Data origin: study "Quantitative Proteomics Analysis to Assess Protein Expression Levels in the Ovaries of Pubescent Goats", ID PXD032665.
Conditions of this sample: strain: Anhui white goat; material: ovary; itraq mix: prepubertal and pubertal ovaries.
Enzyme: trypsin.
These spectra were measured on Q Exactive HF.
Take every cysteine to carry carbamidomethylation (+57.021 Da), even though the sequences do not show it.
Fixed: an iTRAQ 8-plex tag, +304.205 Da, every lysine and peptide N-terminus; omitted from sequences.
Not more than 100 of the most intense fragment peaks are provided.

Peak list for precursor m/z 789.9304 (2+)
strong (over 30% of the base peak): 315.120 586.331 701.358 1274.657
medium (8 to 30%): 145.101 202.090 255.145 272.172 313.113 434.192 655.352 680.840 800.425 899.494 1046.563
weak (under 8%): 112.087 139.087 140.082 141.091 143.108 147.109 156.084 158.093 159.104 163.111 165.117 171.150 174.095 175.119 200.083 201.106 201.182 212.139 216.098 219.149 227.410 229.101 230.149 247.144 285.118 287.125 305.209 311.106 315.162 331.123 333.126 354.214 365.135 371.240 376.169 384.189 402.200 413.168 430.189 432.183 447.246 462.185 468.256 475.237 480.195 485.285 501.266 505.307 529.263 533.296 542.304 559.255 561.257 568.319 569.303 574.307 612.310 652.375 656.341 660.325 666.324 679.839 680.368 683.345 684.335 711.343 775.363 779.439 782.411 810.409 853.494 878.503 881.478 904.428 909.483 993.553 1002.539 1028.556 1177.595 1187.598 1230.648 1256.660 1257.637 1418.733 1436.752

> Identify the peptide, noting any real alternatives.
PMFVVN(+0.98)TNVPR [secure, 99%]

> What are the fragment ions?
imm. R-17 = 112.087 | y1-17 = 158.093 | y1 = 175.119 | internal TN = 216.098 | internal FV-28 = 219.149 | internal FV = 247.144 | y2-17 = 255.145 | y2 = 272.172 | internal N(+0.98)TN-18 = 313.113 | internal N(+0.98)TN = 331.123 | y3-17 = 354.214 | y3 = 371.240 | y4-17 = 468.256 | y4 = 485.285 | a2 = 505.307 | y5-18 = 568.319 | y5-17 = 569.303 | y5 = 586.331 | a3 = 652.375 | b3 = 680.368 | y6-18 = 683.345 | y6-17 = 684.335 | y6 = 701.358 | b4 = 779.439 | y7-18 = 782.411 | y7 = 800.425 | b5 = 878.503 | y8-18 = 881.478 | y8 = 899.494 | y9-18 = 1028.556 | y9 = 1046.563 | y10 = 1177.595

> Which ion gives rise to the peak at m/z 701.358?
Identity of m/z 701.358: y6 - the last 6 residues (NTNVPR), charge 1+.

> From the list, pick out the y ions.
y1, y2, y3, y4, y5, y6, y7, y8, y9 and y10.

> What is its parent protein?
Macrophage migration inhibitory factor (MIF, A0A452FQK5), residues 2 to 12.